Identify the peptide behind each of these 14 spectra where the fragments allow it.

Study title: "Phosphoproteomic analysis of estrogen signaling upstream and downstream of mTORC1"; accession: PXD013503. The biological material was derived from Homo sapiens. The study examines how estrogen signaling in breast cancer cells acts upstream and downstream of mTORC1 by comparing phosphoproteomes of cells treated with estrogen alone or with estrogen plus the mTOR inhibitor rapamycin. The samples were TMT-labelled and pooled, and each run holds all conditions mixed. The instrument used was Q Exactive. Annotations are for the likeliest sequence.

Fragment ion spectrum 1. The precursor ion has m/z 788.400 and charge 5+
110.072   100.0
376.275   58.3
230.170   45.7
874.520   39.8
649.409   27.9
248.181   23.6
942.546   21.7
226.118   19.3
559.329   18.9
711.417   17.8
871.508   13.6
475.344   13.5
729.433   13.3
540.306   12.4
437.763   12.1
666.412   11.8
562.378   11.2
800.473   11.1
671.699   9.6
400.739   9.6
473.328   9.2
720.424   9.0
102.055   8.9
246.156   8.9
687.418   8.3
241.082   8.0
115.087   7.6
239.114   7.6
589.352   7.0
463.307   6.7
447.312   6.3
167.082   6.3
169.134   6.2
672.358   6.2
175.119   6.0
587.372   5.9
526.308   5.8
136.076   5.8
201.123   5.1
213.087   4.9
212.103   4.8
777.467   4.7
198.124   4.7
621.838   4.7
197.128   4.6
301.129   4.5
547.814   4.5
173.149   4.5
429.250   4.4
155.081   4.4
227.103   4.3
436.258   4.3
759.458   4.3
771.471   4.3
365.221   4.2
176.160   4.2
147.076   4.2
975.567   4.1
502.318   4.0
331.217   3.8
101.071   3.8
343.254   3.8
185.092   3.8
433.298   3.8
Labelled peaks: no ion series assigned
Rank 1: no confident match
Measured neutral mass: 3936.964 Da

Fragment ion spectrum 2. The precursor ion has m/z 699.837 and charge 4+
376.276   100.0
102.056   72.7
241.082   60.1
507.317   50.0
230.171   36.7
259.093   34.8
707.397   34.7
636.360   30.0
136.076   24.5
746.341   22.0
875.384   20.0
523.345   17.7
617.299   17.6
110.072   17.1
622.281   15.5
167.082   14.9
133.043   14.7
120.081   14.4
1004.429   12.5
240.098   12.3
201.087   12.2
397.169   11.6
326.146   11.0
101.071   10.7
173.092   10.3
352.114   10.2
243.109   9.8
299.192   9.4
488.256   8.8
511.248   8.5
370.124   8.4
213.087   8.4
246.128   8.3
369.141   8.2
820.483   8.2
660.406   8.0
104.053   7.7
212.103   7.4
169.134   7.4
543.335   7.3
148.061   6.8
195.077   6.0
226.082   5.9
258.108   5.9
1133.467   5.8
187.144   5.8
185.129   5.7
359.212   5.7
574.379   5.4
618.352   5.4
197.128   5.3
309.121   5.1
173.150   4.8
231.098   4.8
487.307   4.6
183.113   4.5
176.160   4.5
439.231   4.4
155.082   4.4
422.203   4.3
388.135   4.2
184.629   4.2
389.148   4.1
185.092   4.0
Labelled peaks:
376.276,y1
507.317,y2
636.360,y3
707.397,y4
820.483,y5
359.212,b1
488.256,b2
617.299,b3
746.341,b4
875.384,b5
1004.429,b6
1133.467,b7
618.352,y3-H2O
370.124,internal-EEE-H2O
388.135,internal-EEE
101.071,imm(Q)
102.056,imm(E)
104.053,imm(M)
230.171,tag ion
Rank 1: [TMT6plex]-EEEEEEEEEQLNQTLAEMK[TMT6plex] isolated at M+1
ID confidence: 98%
Protein match: pre-rRNA 2'-O-ribose RNA methyltransferase FTSJ3 (FTSJ3, Q8IY81) | Location: 358-376 | Measured neutral mass: 2795.319 Da (M+1 peak) | Order taken from the database: E8-T14

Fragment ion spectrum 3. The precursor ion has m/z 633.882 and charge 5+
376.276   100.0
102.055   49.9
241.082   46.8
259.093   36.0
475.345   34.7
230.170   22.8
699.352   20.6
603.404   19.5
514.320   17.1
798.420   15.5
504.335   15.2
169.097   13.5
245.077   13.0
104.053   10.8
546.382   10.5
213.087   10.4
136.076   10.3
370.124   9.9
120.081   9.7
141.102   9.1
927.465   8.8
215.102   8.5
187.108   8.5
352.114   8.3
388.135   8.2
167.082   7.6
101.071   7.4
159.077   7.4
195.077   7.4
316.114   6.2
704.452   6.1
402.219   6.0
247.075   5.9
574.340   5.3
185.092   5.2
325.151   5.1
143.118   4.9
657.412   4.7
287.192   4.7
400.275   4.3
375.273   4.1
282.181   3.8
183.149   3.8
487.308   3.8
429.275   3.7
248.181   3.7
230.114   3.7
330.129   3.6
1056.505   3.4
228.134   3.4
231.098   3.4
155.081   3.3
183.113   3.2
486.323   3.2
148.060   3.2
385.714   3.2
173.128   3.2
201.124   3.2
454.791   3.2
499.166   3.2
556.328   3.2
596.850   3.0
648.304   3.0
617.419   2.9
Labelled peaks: no ion series assigned
Rank 1: none found
Measured neutral mass: 3164.374 Da

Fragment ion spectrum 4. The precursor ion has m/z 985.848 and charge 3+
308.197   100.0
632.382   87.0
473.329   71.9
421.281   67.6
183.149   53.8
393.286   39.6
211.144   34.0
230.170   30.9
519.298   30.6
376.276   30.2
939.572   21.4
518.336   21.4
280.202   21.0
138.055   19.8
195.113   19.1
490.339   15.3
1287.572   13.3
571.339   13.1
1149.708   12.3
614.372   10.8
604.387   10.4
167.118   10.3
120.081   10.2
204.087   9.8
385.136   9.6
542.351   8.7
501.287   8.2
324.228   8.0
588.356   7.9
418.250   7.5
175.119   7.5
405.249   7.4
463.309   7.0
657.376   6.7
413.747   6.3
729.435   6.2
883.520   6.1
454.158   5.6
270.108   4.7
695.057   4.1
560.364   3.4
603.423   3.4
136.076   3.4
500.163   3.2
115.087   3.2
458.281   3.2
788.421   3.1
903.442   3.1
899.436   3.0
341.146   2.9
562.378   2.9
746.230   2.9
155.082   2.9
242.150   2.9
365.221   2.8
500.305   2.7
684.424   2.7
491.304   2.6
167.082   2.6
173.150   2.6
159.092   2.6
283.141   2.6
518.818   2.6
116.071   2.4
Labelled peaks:
376.276,y1
473.329,y2
418.250,b2
519.298,b3
632.382,b4
729.435,b5
939.572,b7
1149.708,b9
542.351,y3-H3PO4
657.376,y4-H3PO4
788.421,y5-H3PO4
1287.572,y10-H3PO4
501.287,b3-H2O
614.372,b4-H2O
491.304,a3
604.387,a4
270.108,internal-PGD
308.197,internal-LPP
324.228,internal-LPL
385.136,internal-PGDD
405.249,internal-PPLP
421.281,internal-LPPL
500.163,internal-PGDDD
518.336,internal-PPLPL
230.170,tag ion
Rank 1: [TMT6plex]-TSTLPPLPLPPLLPGDDDMDS[Phospho]PK[TMT6plex] isolated at M+1
ID confidence: 99%
Protein match: Cyclin-dependent kinase 12 (CDK12, Q9NYV4) | Location: 624-646 | Measured neutral mass: 2954.522 Da (M+1 peak) | Order taken from the database: T1-S2, P6-L7, P8-L9, P10-S21

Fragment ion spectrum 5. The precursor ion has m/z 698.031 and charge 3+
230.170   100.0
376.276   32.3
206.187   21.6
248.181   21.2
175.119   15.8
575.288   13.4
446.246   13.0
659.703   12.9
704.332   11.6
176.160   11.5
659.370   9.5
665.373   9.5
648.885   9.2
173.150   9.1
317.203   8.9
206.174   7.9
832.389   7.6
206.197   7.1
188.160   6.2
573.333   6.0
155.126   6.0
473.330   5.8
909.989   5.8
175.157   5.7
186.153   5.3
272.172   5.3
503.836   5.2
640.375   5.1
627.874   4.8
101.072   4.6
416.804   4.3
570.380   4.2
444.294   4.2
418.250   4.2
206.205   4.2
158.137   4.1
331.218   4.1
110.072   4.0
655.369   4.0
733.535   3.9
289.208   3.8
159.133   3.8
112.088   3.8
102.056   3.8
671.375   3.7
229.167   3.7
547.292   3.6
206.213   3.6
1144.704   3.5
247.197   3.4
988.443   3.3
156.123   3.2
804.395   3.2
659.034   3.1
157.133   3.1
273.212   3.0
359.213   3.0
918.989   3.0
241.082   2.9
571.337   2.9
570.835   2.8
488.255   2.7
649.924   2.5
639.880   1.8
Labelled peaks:
376.276,y1
733.535,y2
416.804,y3++
503.836,y5++
317.203,b1
446.246,b2
575.288,b3
704.332,b4
832.389,b5
988.443,b7-H3PO4
289.208,a1
418.250,a2
547.292,a3
804.395,a5
665.373,precursor-H3PO4+++
101.072,imm(Q)
102.056,imm(E)
230.170,tag ion
Rank 1: [TMT6plex]-SEEEQSS[Phospho]SSVK[TMT6plex]K[TMT6plex]
ID confidence: 50%
Next best: [TMT6plex]-SEEEQS[Phospho]SSSVK[TMT6plex]K[TMT6plex] 35%; [TMT6plex]-SEEEQSSSS[Phospho]VK[TMT6plex]K[TMT6plex] 10%; [TMT6plex]-SEEEQSSS[Phospho]SVK[TMT6plex]K[TMT6plex] 5%
Positional isomers that this scan does not fully resolve.
Protein match: Heterogeneous nuclear ribonucleoproteins C1/C2 (HNRNPC, P07910) | Location: 233-244 | Measured neutral mass: 2091.071 Da

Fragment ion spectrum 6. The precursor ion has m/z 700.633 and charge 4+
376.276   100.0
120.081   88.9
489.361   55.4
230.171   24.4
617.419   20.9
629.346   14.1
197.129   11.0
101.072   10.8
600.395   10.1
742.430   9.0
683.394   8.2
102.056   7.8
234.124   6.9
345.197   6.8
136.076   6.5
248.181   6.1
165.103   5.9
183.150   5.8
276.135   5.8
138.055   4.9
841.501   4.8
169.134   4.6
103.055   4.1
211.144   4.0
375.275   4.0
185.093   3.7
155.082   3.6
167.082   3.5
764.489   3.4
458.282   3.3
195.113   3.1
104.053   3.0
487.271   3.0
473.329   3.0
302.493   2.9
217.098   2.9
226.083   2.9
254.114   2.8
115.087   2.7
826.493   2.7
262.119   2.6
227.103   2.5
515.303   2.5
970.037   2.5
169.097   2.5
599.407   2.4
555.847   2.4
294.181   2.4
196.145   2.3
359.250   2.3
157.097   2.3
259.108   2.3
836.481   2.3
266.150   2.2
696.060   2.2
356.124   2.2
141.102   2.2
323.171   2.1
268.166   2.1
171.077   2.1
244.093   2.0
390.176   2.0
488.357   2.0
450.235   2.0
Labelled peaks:
376.276,y1
489.361,y2
617.419,y3
764.489,y4
345.197,b1
458.282,b2
515.303,b3
629.346,b4
742.430,b5
841.501,b6
555.847,b8++
359.250,y1-NH3
599.407,y3-H2O
600.395,y3-NH3
226.083,internal-EN-H2O
234.124,internal-NF-CO
244.093,internal-EN
262.119,internal-NF
276.135,internal-FQ
390.176,internal-NFQ
101.072,imm(Q)
102.056,imm(E)
120.081,imm(F)
230.171,tag ion
Rank 1: [TMT6plex]-DLGNLVLRPFGLS[Phospho]TENFQIK[TMT6plex]
ID confidence: 65%
Next best: [TMT6plex]-DLGNLVLRPFGLST[Phospho]ENFQIK[TMT6plex] 35%
Positional isomers that this scan does not fully resolve.
Protein match: Tetratricopeptide repeat protein 1 (TTC1, Q99614) | Location: 253-272 | Measured neutral mass: 2798.503 Da

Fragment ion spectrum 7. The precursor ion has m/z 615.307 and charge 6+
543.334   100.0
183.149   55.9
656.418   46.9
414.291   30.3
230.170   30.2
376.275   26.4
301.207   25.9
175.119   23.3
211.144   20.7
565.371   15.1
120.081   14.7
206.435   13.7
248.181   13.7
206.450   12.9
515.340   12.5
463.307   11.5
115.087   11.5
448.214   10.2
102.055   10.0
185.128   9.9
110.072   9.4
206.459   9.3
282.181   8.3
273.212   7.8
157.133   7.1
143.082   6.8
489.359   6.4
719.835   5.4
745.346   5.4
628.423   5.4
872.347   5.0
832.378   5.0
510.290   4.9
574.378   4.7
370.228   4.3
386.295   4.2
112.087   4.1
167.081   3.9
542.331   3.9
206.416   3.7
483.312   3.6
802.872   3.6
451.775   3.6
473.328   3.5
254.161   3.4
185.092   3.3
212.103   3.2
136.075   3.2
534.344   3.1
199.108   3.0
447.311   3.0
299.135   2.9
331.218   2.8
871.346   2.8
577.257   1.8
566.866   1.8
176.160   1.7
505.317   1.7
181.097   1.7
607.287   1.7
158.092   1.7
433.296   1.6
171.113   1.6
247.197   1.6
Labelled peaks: no ion series assigned
Rank 1: unknown
Measured neutral mass: 3685.798 Da

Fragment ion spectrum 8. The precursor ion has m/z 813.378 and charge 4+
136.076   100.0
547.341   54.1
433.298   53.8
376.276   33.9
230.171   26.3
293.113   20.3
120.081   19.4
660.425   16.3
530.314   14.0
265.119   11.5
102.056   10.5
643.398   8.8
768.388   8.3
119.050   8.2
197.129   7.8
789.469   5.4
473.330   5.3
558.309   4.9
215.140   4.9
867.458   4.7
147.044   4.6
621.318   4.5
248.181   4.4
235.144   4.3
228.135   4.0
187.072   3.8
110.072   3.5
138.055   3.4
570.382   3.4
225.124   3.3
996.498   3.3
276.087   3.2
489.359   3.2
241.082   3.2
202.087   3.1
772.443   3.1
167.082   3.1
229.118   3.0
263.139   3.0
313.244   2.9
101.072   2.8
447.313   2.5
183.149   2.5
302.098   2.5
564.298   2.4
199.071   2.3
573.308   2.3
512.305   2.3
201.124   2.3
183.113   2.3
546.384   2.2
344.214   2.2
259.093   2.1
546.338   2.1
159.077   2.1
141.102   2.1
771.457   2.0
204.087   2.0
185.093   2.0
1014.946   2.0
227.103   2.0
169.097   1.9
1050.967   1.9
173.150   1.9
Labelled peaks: no ion series assigned
Rank 1: unidentified
Measured neutral mass: 3249.483 Da

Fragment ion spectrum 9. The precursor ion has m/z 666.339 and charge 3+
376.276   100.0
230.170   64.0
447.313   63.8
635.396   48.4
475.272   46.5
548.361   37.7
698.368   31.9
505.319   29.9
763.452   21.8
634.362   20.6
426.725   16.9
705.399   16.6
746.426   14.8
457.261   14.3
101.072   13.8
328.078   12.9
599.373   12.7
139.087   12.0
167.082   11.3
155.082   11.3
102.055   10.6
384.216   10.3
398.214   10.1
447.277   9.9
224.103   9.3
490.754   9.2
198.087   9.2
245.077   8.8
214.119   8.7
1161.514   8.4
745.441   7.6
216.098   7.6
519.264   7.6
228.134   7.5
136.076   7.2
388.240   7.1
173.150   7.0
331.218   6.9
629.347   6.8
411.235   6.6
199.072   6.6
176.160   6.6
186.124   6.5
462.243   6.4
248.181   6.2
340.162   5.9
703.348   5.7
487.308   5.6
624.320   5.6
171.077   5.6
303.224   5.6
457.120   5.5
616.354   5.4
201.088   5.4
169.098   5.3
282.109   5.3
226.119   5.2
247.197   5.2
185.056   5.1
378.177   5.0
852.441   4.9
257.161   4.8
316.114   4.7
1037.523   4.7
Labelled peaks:
376.276,y1
447.313,y2
548.361,y3
635.396,y4
763.452,y5
331.218,b1
388.240,b2
475.272,b3
629.347,b5
745.441,y5-H2O
746.426,y5-NH3
457.261,b3-H2O
698.368,b6-H3PO4
852.441,b8-H3PO4
1037.523,b11-H3PO4
303.224,a1
447.277,a3
155.082,internal-PG
198.087,internal-QS-H2O
214.119,internal-GGV
216.098,internal-QS
226.119,internal-PGA
228.134,internal-VQ
340.162,internal-PGAGG
101.072,imm(Q)
230.170,tag ion
Rank 1: [TMT6plex]-TGSPGS[Phospho]PGAGGVQSTAK[TMT6plex]
ID confidence: 99%
Protein match: Cytoplasmic dynein 1 light intermediate chain 2 (DYNC1LI2, O43237) | Location: 441-457 | Measured neutral mass: 1995.995 Da | Order taken from the database: P4-G5, S6-V12

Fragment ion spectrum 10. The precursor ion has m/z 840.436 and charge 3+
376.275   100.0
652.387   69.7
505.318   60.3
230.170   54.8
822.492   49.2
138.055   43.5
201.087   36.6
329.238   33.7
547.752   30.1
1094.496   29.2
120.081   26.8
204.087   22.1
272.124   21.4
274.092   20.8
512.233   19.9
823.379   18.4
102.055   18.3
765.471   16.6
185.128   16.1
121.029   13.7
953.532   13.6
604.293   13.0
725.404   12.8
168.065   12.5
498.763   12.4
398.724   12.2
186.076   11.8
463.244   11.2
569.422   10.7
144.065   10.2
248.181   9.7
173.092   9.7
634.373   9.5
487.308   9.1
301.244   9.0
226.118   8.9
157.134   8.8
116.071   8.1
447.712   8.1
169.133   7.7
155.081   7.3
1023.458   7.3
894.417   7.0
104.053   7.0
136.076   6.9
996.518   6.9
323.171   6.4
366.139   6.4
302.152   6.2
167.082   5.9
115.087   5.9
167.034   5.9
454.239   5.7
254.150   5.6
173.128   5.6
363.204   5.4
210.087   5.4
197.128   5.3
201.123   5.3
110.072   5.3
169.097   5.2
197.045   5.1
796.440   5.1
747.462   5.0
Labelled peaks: no ion series assigned
Rank 1: no confident match
Measured neutral mass: 2518.286 Da

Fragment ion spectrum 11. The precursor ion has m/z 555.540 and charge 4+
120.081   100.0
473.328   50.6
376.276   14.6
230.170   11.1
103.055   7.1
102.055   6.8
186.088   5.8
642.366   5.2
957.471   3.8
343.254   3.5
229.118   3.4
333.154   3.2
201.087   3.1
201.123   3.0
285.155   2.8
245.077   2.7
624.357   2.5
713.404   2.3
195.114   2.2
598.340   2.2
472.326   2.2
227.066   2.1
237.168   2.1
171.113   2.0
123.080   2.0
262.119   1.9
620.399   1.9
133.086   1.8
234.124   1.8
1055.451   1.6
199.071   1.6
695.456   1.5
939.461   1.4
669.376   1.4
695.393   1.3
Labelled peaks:
376.276,y1
473.328,y2
237.168,y2++
620.399,y3
343.254,b1
1055.451,b7
642.366,b4-H3PO4
713.404,b5-H3PO4
957.471,b7-H3PO4
171.113,internal-VA
186.088,internal-AN
201.087,internal-EA
201.123,internal-DL-CO
227.066,internal-ED-H2O
229.118,internal-DL
234.124,internal-NF-CO
245.077,internal-ED
262.119,internal-NF
285.155,internal-VAN
333.154,internal-ANF
102.055,imm(E)
120.081,imm(F)
230.170,tag ion
Rank 1: [TMT6plex]-ITS[Phospho]EAEDLVANFFPK[TMT6plex]
ID confidence: 60%
Next best: [TMT6plex]-IT[Phospho]SEAEDLVANFFPK[TMT6plex] 35%
Positional isomers that this scan does not fully resolve.
Protein match: Proteasome activator complex subunit 3 (PSME3, P61289) | Location: 22-36 | Measured neutral mass: 2218.131 Da

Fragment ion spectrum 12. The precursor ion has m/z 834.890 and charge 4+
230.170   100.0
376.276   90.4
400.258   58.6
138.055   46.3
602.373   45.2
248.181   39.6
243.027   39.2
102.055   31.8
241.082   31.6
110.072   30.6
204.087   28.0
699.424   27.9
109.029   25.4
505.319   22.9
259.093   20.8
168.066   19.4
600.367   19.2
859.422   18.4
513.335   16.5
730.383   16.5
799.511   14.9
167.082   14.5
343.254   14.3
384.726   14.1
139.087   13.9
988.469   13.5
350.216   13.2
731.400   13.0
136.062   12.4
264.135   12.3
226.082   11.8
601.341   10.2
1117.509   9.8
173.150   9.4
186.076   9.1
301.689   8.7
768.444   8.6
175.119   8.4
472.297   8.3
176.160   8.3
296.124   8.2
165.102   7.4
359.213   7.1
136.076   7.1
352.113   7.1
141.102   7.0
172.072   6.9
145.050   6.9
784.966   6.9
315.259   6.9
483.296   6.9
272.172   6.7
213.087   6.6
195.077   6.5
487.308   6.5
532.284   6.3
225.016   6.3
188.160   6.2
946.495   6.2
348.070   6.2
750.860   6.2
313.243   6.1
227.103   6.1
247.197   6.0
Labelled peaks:
376.276,y1
513.335,y2
600.367,y3
731.400,y4
946.495,y6
343.254,b1
472.297,b2
601.341,b3
730.383,b4
859.422,b5
988.469,b6
1117.509,b7
750.860,y11-NH3++
315.259,a1
102.055,imm(E)
110.072,imm(H)
230.170,tag ion
Rank 1: [TMT6plex]-IEEEEEEENGDSVVQNNNTSQMSHK[TMT6plex] isolated at M+2
ID confidence: 85%
Next best: [TMT6plex]-IEEEEEEEN[Deamidated]GDSVVQNNNTSQMSHK[TMT6plex] isolated at M+1 10%
Either deamidation, or the instrument picked a heavier isotope.
Protein match: Sickle tail protein homolog (KIAA1217, Q5T5P2) | Location: 1480-1504 | Measured neutral mass: 3335.531 Da (M+2 peak) | Order taken from the database: E8-T19, S20-Q21

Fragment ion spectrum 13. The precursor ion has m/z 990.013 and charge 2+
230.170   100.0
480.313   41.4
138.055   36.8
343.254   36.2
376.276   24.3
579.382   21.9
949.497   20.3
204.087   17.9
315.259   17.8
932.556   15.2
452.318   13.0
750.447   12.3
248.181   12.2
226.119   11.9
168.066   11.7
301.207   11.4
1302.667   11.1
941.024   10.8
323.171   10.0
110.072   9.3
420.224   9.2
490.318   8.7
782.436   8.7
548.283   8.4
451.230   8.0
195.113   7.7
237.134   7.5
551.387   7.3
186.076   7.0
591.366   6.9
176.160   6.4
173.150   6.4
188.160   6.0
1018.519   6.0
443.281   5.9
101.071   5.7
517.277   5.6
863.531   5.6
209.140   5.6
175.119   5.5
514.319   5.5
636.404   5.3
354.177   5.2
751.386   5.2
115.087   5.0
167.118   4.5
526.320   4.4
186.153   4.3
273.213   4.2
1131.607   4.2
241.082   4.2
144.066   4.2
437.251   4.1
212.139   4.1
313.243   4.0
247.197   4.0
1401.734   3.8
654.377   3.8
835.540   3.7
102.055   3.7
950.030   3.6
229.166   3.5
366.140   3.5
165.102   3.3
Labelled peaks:
376.276,y1
490.318,y2
591.366,y3
949.497,y6
343.254,b1
480.313,b2
579.382,b3
636.404,b4
750.447,b5
863.531,b6
1018.519,y7-H3PO4
1131.607,y8-H3PO4
1302.667,y10-H3PO4
1401.734,y11-H3PO4
932.556,b7-H3PO4
315.259,a1
452.318,a2
551.387,a3
835.540,a6
941.024,precursor-H3PO4++
209.140,internal-HV-CO
237.134,internal-HV
110.072,imm(H)
230.170,tag ion
Rank 1: [TMT6plex]-LHVGNIS[Phospho]PTC[Carbamidomethyl]TNK[TMT6plex]
ID confidence: 99%
Protein match: RNA-binding protein 4 (RBM4, Q9BWF3) | Location: 80-92 | Measured neutral mass: 1978.011 Da | Order taken from the database: P8-C10

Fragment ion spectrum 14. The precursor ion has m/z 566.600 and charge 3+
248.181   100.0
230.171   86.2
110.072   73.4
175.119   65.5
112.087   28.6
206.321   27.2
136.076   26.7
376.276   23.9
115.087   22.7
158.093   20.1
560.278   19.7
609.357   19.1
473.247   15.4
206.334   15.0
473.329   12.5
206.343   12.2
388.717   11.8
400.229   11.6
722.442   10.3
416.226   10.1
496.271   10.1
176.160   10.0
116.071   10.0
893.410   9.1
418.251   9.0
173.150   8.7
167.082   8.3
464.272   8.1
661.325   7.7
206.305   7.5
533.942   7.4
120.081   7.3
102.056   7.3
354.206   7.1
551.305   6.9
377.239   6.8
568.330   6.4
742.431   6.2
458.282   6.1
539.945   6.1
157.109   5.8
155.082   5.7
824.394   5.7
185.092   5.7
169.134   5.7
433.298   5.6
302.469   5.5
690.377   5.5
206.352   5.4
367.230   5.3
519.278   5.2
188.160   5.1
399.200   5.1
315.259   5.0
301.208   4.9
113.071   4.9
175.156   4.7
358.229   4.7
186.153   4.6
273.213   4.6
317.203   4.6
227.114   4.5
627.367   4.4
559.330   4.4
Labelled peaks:
175.119,y1
416.226,y4
473.247,y5
560.278,y6
661.325,y7
824.394,y8
377.239,b1
464.272,b2
551.305,b3
354.206,b4++
157.109,y1-H2O
158.093,y1-NH3
399.200,y4-NH3
893.410,y9-H3PO4
690.377,b4-NH3
388.717,b5-H3PO4++
533.942,precursor-H3PO4+++
112.087,imm(R-NH3)
120.081,imm(F)
136.076,imm(Y)
230.171,tag ion
Rank 1: [TMT6plex]-FSSRS[Phospho]YTSGPGSR
ID confidence: 95%
Protein match: Keratin, type II cytoskeletal 8 (KRT8, P05787) | Location: 20-32 | Measured neutral mass: 1696.778 Da | Order taken from the database: P10-S12